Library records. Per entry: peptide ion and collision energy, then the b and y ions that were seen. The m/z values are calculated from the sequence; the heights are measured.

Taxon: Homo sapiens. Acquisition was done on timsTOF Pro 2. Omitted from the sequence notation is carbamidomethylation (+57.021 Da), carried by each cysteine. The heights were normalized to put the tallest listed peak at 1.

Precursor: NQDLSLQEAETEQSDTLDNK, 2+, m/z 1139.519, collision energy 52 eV
376.183:0.694 y3
471.220:0.538 b4
558.252:0.966 b5
590.314:0.150 y5
671.336:0.286 b6
705.341:0.599 y6
792.373:1.000 y7
799.394:0.708 b7
920.432:0.306 y8
928.437:0.129 b8
1128.517:0.177 b10
1150.522:0.592 y10
1279.565:0.898 y11
1350.602:0.401 y12
1479.645:0.435 y13
1486.666:0.061 b13
1607.703:0.340 y14

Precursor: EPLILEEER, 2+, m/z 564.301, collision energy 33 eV
304.162:0.270 y2
433.204:0.203 y3
562.247:0.551 y4
566.355:0.179 b5
675.331:1.000 y5
788.415:0.540 y6
901.499:0.139 y7
998.552:0.093 y8

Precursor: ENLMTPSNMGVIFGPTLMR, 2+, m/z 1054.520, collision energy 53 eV
244.093:1.000 b2
357.177:0.571 b3
488.217:0.726 b4
589.265:0.691 b5
617.344:0.600 y5
674.365:0.326 y6
821.434:0.480 y7
934.518:0.869 y8
1018.433:0.257 b9
1090.608:0.240 y10
1422.723:0.497 y13
1519.776:0.491 y14

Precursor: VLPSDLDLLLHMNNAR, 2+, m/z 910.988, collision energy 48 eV
360.199:0.141 y3
474.242:0.449 y4
605.282:0.857 y5
625.356:0.188 b6
740.383:0.306 b7
742.341:0.938 y6
853.467:0.197 b8
855.425:1.000 y7
966.551:0.135 b9
968.509:0.466 y8
1081.594:0.222 y9
1196.620:0.087 y10
1216.694:0.121 b11
1309.704:0.155 y11
1424.731:0.385 y12
1461.777:0.202 b13
1511.763:0.059 y13
1608.816:0.303 y14

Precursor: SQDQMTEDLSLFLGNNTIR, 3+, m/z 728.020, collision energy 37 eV
331.125:0.289 b3
459.183:0.530 b4
467.759:0.351 y8^2+
503.294:0.479 y4
590.224:0.317 b5
617.337:0.306 y5
674.358:0.952 y6
691.272:0.246 b6
787.442:0.181 y7
820.314:0.266 b7
926.467:0.320 y16^2+
934.510:1.000 y8
935.341:0.142 b8
1047.595:0.057 y9
1048.425:0.275 b9
1134.627:0.255 y10
1135.457:0.289 b10
1248.541:0.258 b11

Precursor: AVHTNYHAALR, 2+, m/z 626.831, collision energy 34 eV
409.219:0.456 b4
523.262:0.333 b5
567.336:0.433 y5
730.399:0.628 y6
844.442:1.000 y7
945.490:0.661 y8
965.459:0.628 b9
1078.543:0.128 b10
1082.549:0.950 y9